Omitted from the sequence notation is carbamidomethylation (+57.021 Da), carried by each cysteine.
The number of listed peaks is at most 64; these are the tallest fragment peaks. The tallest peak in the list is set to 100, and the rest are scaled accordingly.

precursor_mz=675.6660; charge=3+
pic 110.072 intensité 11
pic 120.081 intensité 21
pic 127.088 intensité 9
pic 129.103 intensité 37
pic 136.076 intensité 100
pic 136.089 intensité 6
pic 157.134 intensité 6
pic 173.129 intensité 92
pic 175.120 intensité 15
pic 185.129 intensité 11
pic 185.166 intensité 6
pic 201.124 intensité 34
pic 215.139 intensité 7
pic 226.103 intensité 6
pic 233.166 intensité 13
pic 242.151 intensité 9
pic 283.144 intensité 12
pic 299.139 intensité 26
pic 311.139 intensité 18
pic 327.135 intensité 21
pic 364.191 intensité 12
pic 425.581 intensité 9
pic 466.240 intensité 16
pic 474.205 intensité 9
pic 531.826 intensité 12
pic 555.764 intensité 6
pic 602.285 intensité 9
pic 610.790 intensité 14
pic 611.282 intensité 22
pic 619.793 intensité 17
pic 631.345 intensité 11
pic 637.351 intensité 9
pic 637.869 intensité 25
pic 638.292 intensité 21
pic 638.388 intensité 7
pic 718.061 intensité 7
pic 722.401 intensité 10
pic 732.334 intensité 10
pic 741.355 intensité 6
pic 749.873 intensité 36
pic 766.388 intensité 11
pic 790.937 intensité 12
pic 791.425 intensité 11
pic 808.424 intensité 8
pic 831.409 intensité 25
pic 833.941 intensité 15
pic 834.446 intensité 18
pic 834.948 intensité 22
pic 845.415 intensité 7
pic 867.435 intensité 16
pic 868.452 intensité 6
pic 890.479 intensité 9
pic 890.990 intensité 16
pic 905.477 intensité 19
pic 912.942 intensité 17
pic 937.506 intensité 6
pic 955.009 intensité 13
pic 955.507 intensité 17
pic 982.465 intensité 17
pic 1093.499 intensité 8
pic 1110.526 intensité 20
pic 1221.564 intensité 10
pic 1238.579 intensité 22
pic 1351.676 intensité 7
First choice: SLYYFIQQDTKGDYQR
Confidence: confident, 99%
Modified residues: none | Theoretical neutral mass: 2023.9640 Da | Explained intensity: 61% | Order not fixed by the main ion series: S1-L2, G12-D13, Y14-Q15
Matched peaks: 120.081 immonium F | 136.076 immonium Y | 173.129 a2+ | 175.120 y1+ | 201.124 b2+ | 242.151 internal IQ | 299.139 internal YY-CO | 311.139 y5-NH3++ | 327.135 internal YY | 364.191 b3+ | 466.240 y3+ | 474.205 internal YYF | 555.764 y9++ | 610.790 y10-H2O++ | 611.282 y10-NH3++ | 619.793 y10++ | 638.292 y5+ | 741.355 y12-NH3++ | 749.873 y12++ | 766.388 y6+ | 831.409 y13++ | 867.435 y7+ | 912.942 y14++ | 982.465 y8+ | 1093.499 y9-NH3+ | 1110.526 y9+ | 1221.564 y10-NH3+ | 1238.579 y10+ | 1351.676 y11+

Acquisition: Species in the dataset: Anolis carolinensis and Pogona vitticeps. Experimental condition: material: back skin. Cleaved with trypsin. Spectra were acquired by HCD fragmentation; the instrument was Orbitrap Exploris 480.